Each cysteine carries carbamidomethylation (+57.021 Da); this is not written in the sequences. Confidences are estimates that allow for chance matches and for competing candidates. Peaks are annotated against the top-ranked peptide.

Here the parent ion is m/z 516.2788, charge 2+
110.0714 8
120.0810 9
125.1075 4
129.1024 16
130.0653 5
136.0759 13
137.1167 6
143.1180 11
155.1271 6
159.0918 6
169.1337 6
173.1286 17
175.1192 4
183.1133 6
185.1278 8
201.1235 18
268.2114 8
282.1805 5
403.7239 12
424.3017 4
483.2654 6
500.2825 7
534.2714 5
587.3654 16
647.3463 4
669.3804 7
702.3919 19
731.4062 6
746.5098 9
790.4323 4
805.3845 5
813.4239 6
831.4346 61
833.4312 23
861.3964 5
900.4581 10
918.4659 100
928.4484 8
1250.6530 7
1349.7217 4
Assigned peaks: imm Y (136.0759); y1-H2O (137.1167); y1 (155.1271); a2 (173.1286); b2-H2O (183.1133); b2 (201.1235); y2 (268.2114); y4 (424.3017); y5 (587.3654); y6 (702.3919); y7-H2O (813.4239); y7 (831.4346); y8-H2O (900.4581); y8 (918.4659)
Peptide: LSEDYGVLK(+8.01) (prob. 99%)
Formula: C40[13C]6H74N8[15N]2O16
Theoretical neutral mass: 1030.5426 Da
Matched intensity: 60%
Cleavages seen: 7 of 8
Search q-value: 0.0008
Taxon: Homo sapiens
Neutral mass: 1030.543 Da

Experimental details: The sample comes from Homo sapiens. The sample: strain: Jurkat T cells with heavy-labelled Raji B cells; material: PD-1-OST affinity-purified complexes from cell lysate; extract: Strep-Tactin affinity purification. Proteins were subjected to digestion with trypsin. The instrument was Orbitrap Fusion Lumos. Fragment m/z values are singly charged equivalents where a charge could be assigned, and as recorded otherwise.